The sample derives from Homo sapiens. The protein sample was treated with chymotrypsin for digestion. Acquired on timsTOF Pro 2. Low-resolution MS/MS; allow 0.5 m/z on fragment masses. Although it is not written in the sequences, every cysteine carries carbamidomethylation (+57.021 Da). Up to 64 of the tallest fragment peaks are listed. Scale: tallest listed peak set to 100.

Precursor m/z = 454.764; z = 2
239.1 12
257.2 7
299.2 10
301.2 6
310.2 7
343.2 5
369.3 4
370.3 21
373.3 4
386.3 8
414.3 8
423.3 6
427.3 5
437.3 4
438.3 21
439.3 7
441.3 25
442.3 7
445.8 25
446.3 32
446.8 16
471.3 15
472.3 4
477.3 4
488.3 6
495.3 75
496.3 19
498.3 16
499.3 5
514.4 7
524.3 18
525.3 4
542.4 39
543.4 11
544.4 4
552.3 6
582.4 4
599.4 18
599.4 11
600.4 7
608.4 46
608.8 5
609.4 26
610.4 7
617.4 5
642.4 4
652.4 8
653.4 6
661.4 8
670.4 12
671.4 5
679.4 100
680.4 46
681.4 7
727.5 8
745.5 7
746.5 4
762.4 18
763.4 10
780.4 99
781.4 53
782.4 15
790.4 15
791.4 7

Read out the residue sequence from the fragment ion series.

The precursor ion (m/z 454.764, charge 2+) has a neutral mass of 907.513 Da.

Stepping through the y ions from the C-terminus, beginning from water plus a proton (19.018):
y2 239.1: +220.1 = a gap that could be G + Y
y3 310.2: +71.1 = A
y4 438.3: +128.1 = K/Q
y5 495.3: +57.0 = G
y6 608.4: +113.1 = L/I
y7 679.4: +71.0 = A
y8 780.4: +101.0 = T
End of the y ladder to MH+: 128.1 = K/Q

The b ions, taken from the N-terminus, build up from a proton (1.007):
b(n) 301.2: +300.2 = a gap that could be H + Y, or N + W
b(n) 414.3: +113.1 = L/I
b(n) 471.3: +57.0 = G
b(n) 599.4: +128.1 = K/Q
b(n) 670.4: +71.0 = A
b(n) 727.5: +57.1 = G
Delta mass, final b ion to full peptide (MH+ minus water): 163.0 = Y

The match is the peptide KTAIGKAGY. Its calculated mass is 907.513 Da. Caveat: nothing in these steps tells L from I or K from Q.

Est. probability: 0.99
Identified fragments: 239.1 y2; 310.2 y3; 438.3 y4; 495.3 y5; 608.4 y6; 679.4 y7; 780.4 y8; 301.2 b3; 414.3 b4; 471.3 b5; 599.4 b6; 670.4 b7; 727.5 b8; 477.3 y5-H2O; 661.4 y7-H2O; 762.4 y8-H2O; 582.4 b6-NH3; 652.4 b7-H2O; 386.3 a4; 642.4 a7; 445.8 parent-H2O++; 439.3 y4 isotope; 472.3 b5 isotope; 496.3 y5 isotope; 671.4 b7 isotope; 680.4 y7 isotope; 781.4 y8 isotope